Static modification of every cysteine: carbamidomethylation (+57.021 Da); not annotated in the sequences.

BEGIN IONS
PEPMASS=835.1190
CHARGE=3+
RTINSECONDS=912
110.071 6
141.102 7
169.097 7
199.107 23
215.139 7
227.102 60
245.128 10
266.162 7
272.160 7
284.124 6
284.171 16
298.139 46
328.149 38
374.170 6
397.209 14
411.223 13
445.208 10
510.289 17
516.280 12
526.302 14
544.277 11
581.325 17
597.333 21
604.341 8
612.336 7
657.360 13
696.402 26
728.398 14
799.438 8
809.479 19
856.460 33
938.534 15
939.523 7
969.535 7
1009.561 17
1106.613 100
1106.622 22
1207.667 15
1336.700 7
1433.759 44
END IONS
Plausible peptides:
  FPEAVLAAGLTPETPAEIVALEHK (99%)
Modifications: none
Elemental formula: C115H183N27O35
Calculated mass: 2502.3370 Da
Intensity explained: 84%
Cleavages seen: 20 of 23
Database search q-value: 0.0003
Order not shown by the fragments: F1-P2, L21-E22, H23-K24
Assigned peaks: 227.102 = int PE, 298.139 = int PEA, 1433.759 = y13, 328.149 = int TPE, 856.460 = b9, 696.402 = y6, 199.107 = int TP, 1106.622 = y10, 597.333 = y5, 809.479 = y7, 1009.561 = y9, 581.325 = int PEAVLA, 510.289 = int PEAVL, 284.171 = y2, 938.534 = y8, 1207.667 = y11, 526.302 = y4, 728.398 = b7, 397.209 = int PEAV, 657.360 = b6, 411.223 = int PAEI, 516.280 = a5, 544.277 = b5, 245.128 = b2, 445.208 = b4, 799.438 = b8, 604.341 = y11²⁺, 969.535 = b10, 141.102 = int PA-CO, 266.162 = y2-H2O, 272.160 = int GLT, 215.139 = int LT, 1336.700 = y12, 169.097 = int PA, 374.170 = b3, 110.071 = Imm-H

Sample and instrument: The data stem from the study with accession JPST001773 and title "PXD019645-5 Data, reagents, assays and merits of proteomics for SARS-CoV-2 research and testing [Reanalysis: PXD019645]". Digestion was done with trypsin. Instrument of acquisition: Orbitrap Fusion Lumos.